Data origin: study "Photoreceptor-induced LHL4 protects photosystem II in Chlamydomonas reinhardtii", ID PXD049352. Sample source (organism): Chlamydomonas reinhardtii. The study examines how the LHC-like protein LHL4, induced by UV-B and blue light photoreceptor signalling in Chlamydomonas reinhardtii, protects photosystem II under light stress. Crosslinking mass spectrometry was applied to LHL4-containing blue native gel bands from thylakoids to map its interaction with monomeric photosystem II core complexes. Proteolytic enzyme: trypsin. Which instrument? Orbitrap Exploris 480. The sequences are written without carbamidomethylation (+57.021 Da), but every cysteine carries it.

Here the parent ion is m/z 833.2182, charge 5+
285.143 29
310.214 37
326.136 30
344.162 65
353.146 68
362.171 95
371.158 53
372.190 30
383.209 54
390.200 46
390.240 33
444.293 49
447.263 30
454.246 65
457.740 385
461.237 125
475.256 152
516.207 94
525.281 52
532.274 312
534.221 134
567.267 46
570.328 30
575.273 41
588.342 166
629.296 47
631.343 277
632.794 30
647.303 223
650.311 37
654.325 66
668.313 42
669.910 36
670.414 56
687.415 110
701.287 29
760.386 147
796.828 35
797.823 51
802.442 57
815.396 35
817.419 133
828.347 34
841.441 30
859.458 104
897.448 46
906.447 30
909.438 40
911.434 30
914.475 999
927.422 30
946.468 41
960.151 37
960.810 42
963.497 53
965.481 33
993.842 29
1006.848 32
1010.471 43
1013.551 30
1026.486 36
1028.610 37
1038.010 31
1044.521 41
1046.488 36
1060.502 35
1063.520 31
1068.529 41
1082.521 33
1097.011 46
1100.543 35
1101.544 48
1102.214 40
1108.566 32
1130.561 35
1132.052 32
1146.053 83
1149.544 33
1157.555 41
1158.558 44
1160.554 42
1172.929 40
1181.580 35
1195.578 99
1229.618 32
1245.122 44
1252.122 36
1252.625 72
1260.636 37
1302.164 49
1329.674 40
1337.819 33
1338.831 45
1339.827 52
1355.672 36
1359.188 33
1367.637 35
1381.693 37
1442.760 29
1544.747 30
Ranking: {"GDPTYLIVTADSTIEKYGLNAVCTHLGCVVPWVAAENK": "fairly high"}
Modified residues: only the fixed ones
Molecular formula: C185H289N47O58S2
Calculated monoisotopic mass: 4161.0551 Da
Precursor mass error: -0.1 ppm
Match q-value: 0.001
From protein: Cytochrome b6-f complex iron-sulfur subunit, chloroplastic (petC, P49728)
Location: 112-149
Organism: Chlamydomonas reinhardtii
Stretches of unproven order: G1-T4, T9-A10, D11-K16, Y17-H25, G27-V29, E36-K38
Ion assignments: y3 (390.200); y4 (461.237); y5 (532.274); y6 (631.343); y7 (817.419); y8 (914.475); y8(2+) (457.740); y9 (1013.551); y12 (1329.674); y13 (1442.760); y22(2+) (1229.618); y28(3+) (1044.521); b4 (371.158); b5 (534.221); b6 (647.303); b7 (760.386); b8 (859.458); y3-H2O (372.190); y8-NH3 (897.448); b4-H2O (353.146); b5-H2O (516.207); b6-H2O (629.296); b8-H2O (841.441); PTY-H2O internal (344.162); PTY internal (362.171); VPW internal (383.209); YLI internal (390.240); PWVA internal (454.246); PTYL internal (475.256); PWVAA internal (525.281); PTYLI internal (588.342); PWVAAE internal (654.325)
Probably mixed in: RMPTFFETFPVLLLDKDGIVR, 3+, precursor 832.12. Ions: y4 (444.293); y6 (687.415); y7 (802.442); y9 (1028.610); b9 (1157.555); y12 (1337.819)